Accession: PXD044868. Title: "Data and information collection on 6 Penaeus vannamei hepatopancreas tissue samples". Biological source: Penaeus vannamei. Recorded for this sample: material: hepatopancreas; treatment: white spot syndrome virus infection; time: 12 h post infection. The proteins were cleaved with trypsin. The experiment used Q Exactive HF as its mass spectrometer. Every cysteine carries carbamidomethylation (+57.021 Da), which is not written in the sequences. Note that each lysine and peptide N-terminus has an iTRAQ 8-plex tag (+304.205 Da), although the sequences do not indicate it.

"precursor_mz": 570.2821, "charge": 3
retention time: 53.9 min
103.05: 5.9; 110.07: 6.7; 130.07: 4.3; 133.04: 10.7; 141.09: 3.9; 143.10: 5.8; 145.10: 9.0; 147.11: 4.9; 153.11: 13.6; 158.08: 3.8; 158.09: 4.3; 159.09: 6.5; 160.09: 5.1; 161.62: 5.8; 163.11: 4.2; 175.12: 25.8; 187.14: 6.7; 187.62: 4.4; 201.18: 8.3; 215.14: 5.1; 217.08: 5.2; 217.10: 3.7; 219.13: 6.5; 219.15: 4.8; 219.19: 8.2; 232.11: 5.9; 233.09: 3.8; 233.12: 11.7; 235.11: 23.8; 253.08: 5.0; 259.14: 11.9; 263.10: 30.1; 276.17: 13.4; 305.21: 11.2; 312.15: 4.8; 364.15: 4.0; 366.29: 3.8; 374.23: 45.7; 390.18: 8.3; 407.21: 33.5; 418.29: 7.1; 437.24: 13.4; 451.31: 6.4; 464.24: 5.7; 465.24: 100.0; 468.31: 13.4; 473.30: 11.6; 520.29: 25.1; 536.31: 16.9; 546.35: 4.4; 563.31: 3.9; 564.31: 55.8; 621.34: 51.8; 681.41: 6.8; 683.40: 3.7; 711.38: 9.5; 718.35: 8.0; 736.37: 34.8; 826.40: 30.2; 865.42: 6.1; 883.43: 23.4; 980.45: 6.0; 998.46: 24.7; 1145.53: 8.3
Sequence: CVFDFDTLMTR (prob. 99%)
Chemical formula: C68[13C]7H117N18[15N]O22S2; Theoretical neutral mass: 1707.8267 Da; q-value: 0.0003; Source protein: Uncharacterized protein (C7M84_011341, A0A423T1F8)
Fragment assignments: 133.04 [immonium C(cam)], 158.09 [y1-17], 175.12 [y1], 187.14 [TL-28 internal], 215.14 [TL internal], 233.09 [MT internal], 235.11 [FD-28 internal], 259.14 [y2-17], 263.10 [FD internal], 276.17 [y2], 364.15 [FDT internal], 390.18 [y3-17], 407.21 [y3], 437.24 [a1], 465.24 [b1], 520.29 [y4], 536.31 [a2], 564.31 [b2], 621.34 [y5], 711.38 [b3], 718.35 [y6-18], 736.37 [y6], 826.40 [b4], 865.42 [y7-18], 883.43 [y7], 980.45 [y8-18], 998.46 [y8], 1145.53 [y9]